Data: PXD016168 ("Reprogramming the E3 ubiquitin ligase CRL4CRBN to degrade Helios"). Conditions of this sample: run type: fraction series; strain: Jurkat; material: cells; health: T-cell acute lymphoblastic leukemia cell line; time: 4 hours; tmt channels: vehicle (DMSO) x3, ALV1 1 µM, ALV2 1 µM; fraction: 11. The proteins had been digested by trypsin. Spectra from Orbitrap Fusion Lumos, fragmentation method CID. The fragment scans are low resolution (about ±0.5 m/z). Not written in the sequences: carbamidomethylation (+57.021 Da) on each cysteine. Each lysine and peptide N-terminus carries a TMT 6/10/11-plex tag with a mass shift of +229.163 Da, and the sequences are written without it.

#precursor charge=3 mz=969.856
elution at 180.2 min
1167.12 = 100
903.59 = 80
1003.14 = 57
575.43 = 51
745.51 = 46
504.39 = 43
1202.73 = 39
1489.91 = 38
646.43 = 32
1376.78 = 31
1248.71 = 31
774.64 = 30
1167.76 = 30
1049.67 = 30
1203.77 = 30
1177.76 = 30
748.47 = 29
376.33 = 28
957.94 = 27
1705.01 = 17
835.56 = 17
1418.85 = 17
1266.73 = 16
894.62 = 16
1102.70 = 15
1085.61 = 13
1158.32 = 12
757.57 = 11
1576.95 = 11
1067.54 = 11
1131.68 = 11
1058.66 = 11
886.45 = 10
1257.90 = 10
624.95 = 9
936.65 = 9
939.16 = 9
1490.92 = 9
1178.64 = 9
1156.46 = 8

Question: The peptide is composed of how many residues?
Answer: A total of 22 residues.

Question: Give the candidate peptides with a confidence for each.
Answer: EEFISTLQAQLSQTQAEQAAQK
Posterior probability: 0.99
Other contenders: -

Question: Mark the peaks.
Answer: 376.33 [y1], 504.39 [y2], 575.43 [y3], 646.43 [y4], 774.64 [y5], 903.59 [y6], 1102.70 [y8], 1203.77 [y9], 1418.85 [y11], 748.47 [b4], 835.56 [b5], 936.65 [b6], 1049.67 [b7], 1177.76 [b8], 1248.71 [b9], 624.95 [b9^2], 1376.78 [b10], 1489.91 [b11], 745.51 [b11^2], 1576.95 [b12], 1705.01 [b13], 1003.14 [b16^2], 1067.54 [b17^2], 1131.68 [b18^2], 1167.12 [b19^2], 1202.73 [b20^2], 1085.61 [y8-17], 894.62 [b14-18^2], 1058.66 [b17-18^2], 1158.32 [b19-18^2], 1257.90 [b21-18^2], 757.57 [y5-17 or y12-18^2], 1178.64 [b8 isotope], 1490.92 [b11 isotope]

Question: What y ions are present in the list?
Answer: y1, y2, y3, y4, y5, y6, y8, y9 and y11.

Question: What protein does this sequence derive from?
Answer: Isoform 4 of Golgin subfamily B member 1 (GOLGB1, Q14789-4), residues 157 to 178.

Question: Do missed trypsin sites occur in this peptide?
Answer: Zero missed sites.